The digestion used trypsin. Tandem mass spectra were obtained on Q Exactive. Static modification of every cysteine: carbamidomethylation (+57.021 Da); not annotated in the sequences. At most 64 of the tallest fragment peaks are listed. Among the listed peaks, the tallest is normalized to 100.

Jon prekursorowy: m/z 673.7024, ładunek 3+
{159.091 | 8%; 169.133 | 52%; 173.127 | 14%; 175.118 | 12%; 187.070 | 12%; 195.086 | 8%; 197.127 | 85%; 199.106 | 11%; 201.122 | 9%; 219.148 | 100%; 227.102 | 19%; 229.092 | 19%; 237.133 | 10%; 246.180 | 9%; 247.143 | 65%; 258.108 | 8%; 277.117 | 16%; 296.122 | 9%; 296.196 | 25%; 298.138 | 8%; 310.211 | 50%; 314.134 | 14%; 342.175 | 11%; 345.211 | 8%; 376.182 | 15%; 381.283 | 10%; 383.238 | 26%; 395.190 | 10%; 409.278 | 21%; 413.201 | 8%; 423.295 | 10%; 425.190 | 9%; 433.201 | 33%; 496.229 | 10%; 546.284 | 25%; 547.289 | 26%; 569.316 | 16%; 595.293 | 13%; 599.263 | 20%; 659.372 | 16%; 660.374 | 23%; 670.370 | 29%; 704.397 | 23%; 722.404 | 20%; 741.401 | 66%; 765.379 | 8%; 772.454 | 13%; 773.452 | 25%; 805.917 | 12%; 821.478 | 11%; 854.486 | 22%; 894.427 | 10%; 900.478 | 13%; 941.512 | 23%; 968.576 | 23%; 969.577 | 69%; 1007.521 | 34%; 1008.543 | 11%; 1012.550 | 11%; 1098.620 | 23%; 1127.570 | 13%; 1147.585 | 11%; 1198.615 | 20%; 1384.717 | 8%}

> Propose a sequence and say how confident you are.
  VPVLPESVADASIATWHVK (99%)

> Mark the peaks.
159.091: imm W | 169.133: a2 | 197.127: b2 | 246.180: y2 | 258.108: int ADA | 296.122: int PES-18 | 296.196: b3 | 310.211: int PVL | 314.134: int PES | 381.283: a4 | 383.238: y3 | 409.278: b4 | 413.201: int PESV | 425.190: int TWH | 496.229: int ATWH | 569.316: y4 | 599.263: int PESVAD | 670.370: y5 | 704.397: b7-18 | 722.404: b7 | 741.401: y6 | 805.917: y15^2+ | 821.478: b8 | 854.486: y7 | 941.512: y8 | 1012.550: y9 | 1127.570: y10 | 1147.585: b12-18 | 1198.615: y11 | 1384.717: y13

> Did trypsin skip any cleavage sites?
None present.